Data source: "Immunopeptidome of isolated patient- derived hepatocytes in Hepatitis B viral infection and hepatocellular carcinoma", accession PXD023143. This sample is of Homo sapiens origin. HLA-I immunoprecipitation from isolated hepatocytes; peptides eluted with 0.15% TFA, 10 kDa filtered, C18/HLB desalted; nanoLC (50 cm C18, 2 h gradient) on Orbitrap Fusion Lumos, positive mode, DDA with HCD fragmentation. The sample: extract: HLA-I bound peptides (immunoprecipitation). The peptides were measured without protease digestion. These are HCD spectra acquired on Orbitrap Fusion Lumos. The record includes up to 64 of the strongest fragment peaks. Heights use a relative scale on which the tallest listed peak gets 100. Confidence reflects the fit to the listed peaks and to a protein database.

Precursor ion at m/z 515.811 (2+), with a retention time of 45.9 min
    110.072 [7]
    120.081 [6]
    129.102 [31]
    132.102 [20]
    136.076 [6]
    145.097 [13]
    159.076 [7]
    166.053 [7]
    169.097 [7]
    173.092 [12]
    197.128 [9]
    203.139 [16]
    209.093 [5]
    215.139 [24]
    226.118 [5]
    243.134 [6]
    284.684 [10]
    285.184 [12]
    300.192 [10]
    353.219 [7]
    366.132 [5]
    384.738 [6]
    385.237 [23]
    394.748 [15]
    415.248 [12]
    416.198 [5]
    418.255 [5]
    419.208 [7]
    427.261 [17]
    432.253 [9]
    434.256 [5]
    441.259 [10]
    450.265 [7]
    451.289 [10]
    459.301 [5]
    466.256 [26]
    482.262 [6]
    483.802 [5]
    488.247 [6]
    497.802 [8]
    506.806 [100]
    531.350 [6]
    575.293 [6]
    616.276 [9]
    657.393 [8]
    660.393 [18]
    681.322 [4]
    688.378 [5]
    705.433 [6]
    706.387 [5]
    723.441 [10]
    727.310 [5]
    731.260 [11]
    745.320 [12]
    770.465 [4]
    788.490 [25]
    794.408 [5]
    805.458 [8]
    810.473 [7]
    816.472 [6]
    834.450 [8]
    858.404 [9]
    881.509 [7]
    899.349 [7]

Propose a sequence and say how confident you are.
ELKEKLSAL
Match probability: 99%

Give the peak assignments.
132.102	y1
203.139	y2
531.350	y5
660.393	y6
788.490	y7
394.748	y7^2
451.289	y8^2
243.134	b2
450.265	b8^2
353.219	b3-H2O
482.262	b4-H2O
723.441	b6-H2O
810.473	b7-H2O
881.509	b8-H2O
441.259	b8-H2O^2
215.139	a2
506.806	parent-H2O^2
159.076	SA internal